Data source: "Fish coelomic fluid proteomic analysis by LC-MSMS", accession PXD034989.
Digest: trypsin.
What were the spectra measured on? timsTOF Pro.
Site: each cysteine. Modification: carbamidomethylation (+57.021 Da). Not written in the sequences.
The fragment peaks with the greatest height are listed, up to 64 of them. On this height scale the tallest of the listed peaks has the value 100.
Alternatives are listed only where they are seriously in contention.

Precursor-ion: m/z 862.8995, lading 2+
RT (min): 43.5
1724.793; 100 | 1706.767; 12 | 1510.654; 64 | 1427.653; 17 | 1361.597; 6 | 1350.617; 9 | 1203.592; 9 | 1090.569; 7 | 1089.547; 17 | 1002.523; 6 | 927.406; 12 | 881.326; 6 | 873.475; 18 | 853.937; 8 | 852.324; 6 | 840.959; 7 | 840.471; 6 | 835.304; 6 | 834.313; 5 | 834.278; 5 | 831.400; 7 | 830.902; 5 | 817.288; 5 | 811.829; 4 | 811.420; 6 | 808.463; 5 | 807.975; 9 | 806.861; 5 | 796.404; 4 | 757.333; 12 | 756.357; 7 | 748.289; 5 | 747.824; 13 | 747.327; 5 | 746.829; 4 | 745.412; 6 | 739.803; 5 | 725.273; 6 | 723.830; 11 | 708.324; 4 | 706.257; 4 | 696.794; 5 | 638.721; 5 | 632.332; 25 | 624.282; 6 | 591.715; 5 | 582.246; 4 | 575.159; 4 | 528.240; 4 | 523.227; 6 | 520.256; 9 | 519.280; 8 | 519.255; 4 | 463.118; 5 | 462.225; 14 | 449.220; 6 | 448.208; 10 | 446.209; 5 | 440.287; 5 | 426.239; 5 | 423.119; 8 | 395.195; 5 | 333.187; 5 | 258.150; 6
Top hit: TLCM(ox)NSEQILADGTR (prob. 0.99)
Molecular formula: C68H117N21O27S2
Error: -1.4 ppm
Bonds covered: 11 of 14
Measured neutral mass: 1723.784 Da
Residues the ladder does not order: T1-L2, G13-R15
Annotated peaks: y2-H2O at 258.150, y3 at 333.187, y4 at 448.208, y5 at 519.255, y6 at 632.332, b6-NH3 at 706.257, y7 at 745.412, y13-H2O^2 at 746.829, y13-NH3^2 at 747.327, prec-CH4SO^2 at 830.902, prec-CH4SO^2 13C at 831.400, b7-H2O at 834.313, b7-NH3 at 835.304, b7 at 852.324, y8 at 873.475, y9 at 1002.523, y10 at 1089.547, y11 at 1203.592, y12 at 1350.617, y13 at 1510.654, prec at 1724.793